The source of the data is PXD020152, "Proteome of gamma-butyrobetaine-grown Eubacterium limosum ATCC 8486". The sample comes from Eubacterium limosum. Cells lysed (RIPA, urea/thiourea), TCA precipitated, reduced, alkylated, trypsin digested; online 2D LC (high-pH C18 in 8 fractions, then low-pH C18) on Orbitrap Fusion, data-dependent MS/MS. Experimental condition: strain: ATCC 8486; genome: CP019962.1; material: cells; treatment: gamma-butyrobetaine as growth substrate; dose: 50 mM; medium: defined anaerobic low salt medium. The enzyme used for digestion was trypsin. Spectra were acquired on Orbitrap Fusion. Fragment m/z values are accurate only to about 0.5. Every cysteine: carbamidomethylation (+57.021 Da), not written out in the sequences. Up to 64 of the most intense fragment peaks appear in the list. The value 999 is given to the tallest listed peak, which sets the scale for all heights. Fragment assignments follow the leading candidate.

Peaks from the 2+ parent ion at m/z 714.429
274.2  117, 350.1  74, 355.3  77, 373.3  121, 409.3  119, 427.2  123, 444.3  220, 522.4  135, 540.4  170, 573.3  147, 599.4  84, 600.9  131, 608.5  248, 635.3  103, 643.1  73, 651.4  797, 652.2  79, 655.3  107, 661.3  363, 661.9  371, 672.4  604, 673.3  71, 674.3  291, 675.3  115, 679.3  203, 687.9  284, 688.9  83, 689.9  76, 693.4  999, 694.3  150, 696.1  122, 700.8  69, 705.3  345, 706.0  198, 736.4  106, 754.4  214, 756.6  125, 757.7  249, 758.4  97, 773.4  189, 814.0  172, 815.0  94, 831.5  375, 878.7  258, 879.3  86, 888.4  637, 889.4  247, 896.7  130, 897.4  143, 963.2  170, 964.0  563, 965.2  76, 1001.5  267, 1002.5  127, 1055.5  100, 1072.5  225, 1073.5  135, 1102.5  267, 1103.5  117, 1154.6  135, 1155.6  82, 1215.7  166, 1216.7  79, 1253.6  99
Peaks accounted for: 274.2 is y2; 355.3 is y3-H2O; 373.3 is y3; 409.3 is b4-H2O; 427.2 is b4; 444.3 is y4; 522.4 is b5-H2O; 540.4 is b5; 573.3 is y5; 608.5 is y11^2; 655.3 is b6; 674.3 is y6; 675.3 is y6 M+1; 705.3 is precursor-H2O^2; 736.4 is b7-H2O; 754.4 is b7; 773.4 is y7; 888.4 is y8; 889.4 is y8 M+1; 1001.5 is y9; 1002.5 is y9 M+1; 1055.5 is b10; 1102.5 is y10; 1103.5 is y10 M+1; 1154.6 is b11; 1155.6 is b11 M+1; 1215.7 is y11; 1216.7 is y11 M+1; 1253.6 is b12
Top candidate: VLLTLDVTEAVVR
Confidence: 99%
Other candidates: none found
PTMs: none
Chemical formula: C64H114N16O20
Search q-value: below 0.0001
Neutral mass: 1426.843 Da
Residues whose order the peaks leave open: V1-L2